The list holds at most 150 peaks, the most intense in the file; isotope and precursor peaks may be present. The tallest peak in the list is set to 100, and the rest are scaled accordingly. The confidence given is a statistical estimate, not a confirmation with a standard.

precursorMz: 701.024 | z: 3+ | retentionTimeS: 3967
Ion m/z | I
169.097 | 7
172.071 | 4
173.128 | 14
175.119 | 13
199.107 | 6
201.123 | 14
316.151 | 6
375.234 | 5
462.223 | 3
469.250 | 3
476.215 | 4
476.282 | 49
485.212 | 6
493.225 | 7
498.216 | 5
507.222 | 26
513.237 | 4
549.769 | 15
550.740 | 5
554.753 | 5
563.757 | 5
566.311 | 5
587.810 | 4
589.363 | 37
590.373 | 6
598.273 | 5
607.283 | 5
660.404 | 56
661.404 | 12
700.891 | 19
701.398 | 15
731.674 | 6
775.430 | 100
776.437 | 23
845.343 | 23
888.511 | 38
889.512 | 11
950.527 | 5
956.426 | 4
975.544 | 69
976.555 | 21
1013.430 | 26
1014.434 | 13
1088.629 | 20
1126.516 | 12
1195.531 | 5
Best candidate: TPEK[GG]C[Carbamidomethyl]DPALSLDAITSLR
Estimated confidence: 99%
Lower-ranked matches: none
PTMs: a diglycine remnant of ubiquitin on K4 and carbamidomethylation on C5 | Formula: C88H149N25O32S | Theoretical neutral mass: 2100.0521 Da | Matched intensity: 84% | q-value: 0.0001 | Order not shown by the fragments: T1-P2, E3-D6, P7-A8, S16-L17
Fragment matches:
775.430,y7
975.544,y9
660.404,y6
476.282,y4
888.511,y8
589.363,y5
1013.430,b8
507.222,b8++
845.343,b6
776.437,y7 isotope
976.555,y9 isotope
1088.629,y10
173.128,int LS-CO
201.123,int LS
1014.434,b8 isotope
175.119,y1
661.404,y6 isotope
1126.516,b9
889.512,y8 isotope
169.097,int PA
199.107,b2
316.151,int SLD
563.757,b9++
498.216,b8-H2O++
598.273,b10-H2O++
375.234,y3
1195.531,b10-H2O
554.753,b9-H2O++
607.283,b10++

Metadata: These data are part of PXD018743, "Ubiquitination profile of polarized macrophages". Sample: Mus musculus. Urea lysis, DTT reduction, iodoacetamide alkylation, trypsin digestion, C18 desalting, K-ε-GG antibody enrichment (PTMScan); nanoLC on 30 cm C18 column, Q Exactive Plus data-dependent top 10, positive mode. Sample conditions: material: macrophages; treatment: lipopolysaccharide; extract: K-ε-GG ubiquitin remnant peptide enrichment. Digestion of the proteins employed trypsin. Fragmentation type: HCD.